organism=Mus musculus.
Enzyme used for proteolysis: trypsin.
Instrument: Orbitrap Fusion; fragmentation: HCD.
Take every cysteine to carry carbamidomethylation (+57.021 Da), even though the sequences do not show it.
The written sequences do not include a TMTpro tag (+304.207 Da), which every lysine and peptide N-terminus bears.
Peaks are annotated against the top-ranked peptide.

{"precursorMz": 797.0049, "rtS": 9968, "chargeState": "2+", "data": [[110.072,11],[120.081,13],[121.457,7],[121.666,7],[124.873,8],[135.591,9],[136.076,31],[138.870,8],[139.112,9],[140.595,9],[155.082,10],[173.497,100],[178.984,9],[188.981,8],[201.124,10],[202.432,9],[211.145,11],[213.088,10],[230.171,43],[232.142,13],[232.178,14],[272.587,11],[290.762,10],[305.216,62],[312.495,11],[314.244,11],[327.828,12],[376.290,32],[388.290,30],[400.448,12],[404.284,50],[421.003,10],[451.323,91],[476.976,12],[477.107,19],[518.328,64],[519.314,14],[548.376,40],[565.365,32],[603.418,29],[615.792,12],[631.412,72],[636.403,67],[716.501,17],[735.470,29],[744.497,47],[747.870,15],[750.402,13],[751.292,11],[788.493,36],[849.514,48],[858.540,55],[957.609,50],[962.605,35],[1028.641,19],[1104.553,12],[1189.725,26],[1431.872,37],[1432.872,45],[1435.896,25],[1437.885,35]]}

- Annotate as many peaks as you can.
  [(451.32, "y_1"), (631.41, "b_3"), (636.40, "y_3"), (518.33, "b_2"), (305.22, "tag ion"), (858.54, "b_5"), (404.28, "b_1"), (957.61, "b_6"), (849.51, "y_5"), (744.50, "b_4"), (788.49, "prec-NH3²⁺"), (962.61, "y_6"), (376.29, "a_1"), (565.37, "y_2"), (603.42, "a_3"), (735.47, "y_4"), (1189.73, "y_8"), (1028.64, "b_7"), (716.50, "a_4")]

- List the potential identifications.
  VNIINVANK 0.99